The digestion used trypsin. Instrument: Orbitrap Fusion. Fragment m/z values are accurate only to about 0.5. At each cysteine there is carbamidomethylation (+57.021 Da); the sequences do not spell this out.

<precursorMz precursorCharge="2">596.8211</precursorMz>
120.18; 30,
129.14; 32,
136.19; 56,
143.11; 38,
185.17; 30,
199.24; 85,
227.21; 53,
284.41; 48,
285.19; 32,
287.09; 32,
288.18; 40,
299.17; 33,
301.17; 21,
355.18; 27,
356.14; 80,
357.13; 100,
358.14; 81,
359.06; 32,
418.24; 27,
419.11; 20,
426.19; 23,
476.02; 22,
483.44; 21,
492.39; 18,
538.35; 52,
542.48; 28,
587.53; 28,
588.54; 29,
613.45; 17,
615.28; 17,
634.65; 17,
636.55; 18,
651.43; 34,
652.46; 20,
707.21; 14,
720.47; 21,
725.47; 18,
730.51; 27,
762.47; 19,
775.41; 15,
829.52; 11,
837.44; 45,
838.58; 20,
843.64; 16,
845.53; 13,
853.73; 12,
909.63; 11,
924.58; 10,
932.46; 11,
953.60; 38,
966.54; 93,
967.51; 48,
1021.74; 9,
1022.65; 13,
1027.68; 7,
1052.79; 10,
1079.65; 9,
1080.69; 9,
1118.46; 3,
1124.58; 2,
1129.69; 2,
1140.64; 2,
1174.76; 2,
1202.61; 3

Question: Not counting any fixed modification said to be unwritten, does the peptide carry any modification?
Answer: No.

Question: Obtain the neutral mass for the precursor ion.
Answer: 1191.628 Da, the result of (m/z minus 1.00728) times 2.

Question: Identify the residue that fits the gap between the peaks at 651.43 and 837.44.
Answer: Difference 186.01, in line with tryptophan (W) (residue mass 186.08).

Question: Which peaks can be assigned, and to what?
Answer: y4 at 538.35; y5 +I at 651.43; y6 +W at 837.44; y7 +E at 966.54; y8 +I at 1079.65; b2 +LI at 227.21; b3 +E at 356.14; b4 +W at 542.48; a2 at 199.24; immonium F at 120.18; y6 isotope at 838.58; y7 isotope at 967.51

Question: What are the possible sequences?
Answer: LIEWIFSER (95%)

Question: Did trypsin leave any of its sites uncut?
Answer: No missed cleavages.

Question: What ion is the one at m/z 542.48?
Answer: m/z 542.48 = b4; the first 4 residues (LIEW), charge 1+.

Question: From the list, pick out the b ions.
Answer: b2, b3 and b4.